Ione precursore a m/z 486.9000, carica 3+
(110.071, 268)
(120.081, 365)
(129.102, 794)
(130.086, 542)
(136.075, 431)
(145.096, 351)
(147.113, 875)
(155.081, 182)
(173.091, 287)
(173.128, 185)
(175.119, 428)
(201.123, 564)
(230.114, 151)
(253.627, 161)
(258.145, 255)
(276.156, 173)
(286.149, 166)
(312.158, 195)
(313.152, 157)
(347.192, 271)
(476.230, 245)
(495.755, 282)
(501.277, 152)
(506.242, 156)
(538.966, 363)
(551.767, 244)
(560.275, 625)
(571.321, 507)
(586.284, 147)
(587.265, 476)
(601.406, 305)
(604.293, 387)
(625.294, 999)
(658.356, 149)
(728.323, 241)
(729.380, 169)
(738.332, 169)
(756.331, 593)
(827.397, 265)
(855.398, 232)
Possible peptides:
* (pyro)-EDIERMVQEAEK | leaning
Measured neutral mass: 1457.678 Da
Ions assigned: 147.113 is y1, 276.156 is y2, 347.192 is y3, 476.230 is y4, 604.293 is y5, 495.755 is y8^2+, 560.275 is y9^2+, 625.294 is b5, 313.152 is b5^2+, 756.331 is b6, 855.398 is b7, 129.102 is y1-18, 130.086 is y1-17, 258.145 is y2-18, 586.284 is y5-18, 587.265 is y5-17, 551.767 is y9-17^2+, 312.158 is a3, 286.149 is internal ER

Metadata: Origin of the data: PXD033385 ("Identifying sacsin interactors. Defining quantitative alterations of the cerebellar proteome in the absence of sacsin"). Species in the dataset: Homo sapiens and Mus musculus. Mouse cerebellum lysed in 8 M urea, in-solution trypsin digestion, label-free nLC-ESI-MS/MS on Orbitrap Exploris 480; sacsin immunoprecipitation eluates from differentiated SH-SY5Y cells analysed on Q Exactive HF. Sample details: strain: C57BL/6; material: cerebellum; genotype: Sacs knockout; extract: whole tissue lysate (8 M urea); method: Orbitrap Exploris 480. Proteins were subjected to digestion with trypsin. Fragmentation was carried out by HCD.